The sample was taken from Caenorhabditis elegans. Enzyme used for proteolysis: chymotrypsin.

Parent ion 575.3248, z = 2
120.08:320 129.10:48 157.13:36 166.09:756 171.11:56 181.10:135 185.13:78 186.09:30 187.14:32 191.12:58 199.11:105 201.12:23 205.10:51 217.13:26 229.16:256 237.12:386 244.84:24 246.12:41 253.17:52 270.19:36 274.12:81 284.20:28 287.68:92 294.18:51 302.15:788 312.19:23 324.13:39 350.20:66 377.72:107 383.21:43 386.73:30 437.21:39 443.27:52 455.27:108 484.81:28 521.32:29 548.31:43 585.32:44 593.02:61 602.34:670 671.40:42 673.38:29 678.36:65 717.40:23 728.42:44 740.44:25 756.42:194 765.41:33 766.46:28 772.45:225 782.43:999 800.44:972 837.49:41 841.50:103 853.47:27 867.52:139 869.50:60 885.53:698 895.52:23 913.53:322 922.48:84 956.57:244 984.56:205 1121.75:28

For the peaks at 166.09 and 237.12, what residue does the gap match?
Gap of 71.03 observed, consistent with residue mass 71.04 for alanine (A).

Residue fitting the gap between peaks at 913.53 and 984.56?
Peak-to-peak difference 71.03; matches alanine (A), residue mass 71.04.

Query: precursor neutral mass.
Taking the proton mass 1.00728 off the m/z and then multiplying by 2 gives 1148.635 Da.

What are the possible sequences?
LRGQFPTIAF
Reliability: 0.99

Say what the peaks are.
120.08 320 imm(F)
129.10 48 ?
157.13 36 int. IA-CO
166.09 756 y1
171.11 56 int. PT-CO
181.10 135 int. PT-H2O
185.13 78 int. IA
186.09 30 int. GQ
187.14 32 ?
191.12 58 ?
199.11 105 int. PT
201.12 23 ?
205.10 51 ?
217.13 26 ?
229.16 256 ?
237.12 386 y2
244.84 24 ?
246.12 41 ?
253.17 52 b2-NH3
270.19 36 b2
274.12 81 ?
284.20 28 ?
287.68 92 ?
294.18 51 int. PTI-H2O
302.15 788 ?
312.19 23 int. PTI
324.13 39 ?
350.20 66 ?
377.72 107 ?
383.21 43 ?
386.73 30 ?
437.21 39 ?
443.27 52 ?
455.27 108 b4
484.81 28 ?
521.32 29 ?
548.31 43 y5
585.32 44 b5-NH3
593.02 61 ?
602.34 670 b5
671.40 42 ?
673.38 29 ?
678.36 65 ?
717.40 23 ?
728.42 44 ?
740.44 25 ?
756.42 194 ?
765.41 33 ?
766.46 28 ?
772.45 225 a7
782.43 999 b7-H2O
800.44 972 b7
837.49 41 ?
841.50 103 ?
853.47 27 ?
867.52 139 ?
869.50 60 ?
885.53 698 a8
895.52 23 b8-H2O
913.53 322 b8
922.48 84 ?
956.57 244 a9
984.56 205 b9
1121.75 28 ?

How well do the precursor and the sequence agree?
Using the theoretical m/z of 575.3244, one obtains an error of +0.7 ppm.

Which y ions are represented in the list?
y1, y2 and y5.

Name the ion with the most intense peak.
Peak at m/z 782.43, assigned b7-H2O: the first 7 residues (LRGQFPT), charge 1+ after loss of water.